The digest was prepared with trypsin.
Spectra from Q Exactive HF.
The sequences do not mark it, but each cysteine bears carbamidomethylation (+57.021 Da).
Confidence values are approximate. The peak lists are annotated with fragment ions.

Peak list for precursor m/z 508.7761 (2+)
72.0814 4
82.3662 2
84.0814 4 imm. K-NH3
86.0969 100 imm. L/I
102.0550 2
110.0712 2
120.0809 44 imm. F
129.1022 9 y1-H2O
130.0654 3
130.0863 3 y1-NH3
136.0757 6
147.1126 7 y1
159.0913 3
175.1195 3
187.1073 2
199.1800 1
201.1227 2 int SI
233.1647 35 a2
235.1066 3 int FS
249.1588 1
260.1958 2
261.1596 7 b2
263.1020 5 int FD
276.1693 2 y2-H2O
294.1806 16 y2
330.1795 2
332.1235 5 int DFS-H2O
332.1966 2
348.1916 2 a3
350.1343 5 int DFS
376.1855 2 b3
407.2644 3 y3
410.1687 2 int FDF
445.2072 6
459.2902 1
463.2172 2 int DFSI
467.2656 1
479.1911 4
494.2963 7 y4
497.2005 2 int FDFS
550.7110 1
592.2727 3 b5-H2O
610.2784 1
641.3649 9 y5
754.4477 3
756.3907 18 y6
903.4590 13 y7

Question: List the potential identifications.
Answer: IFDFSIFK
ID confidence: 0.99
Next best: none in contention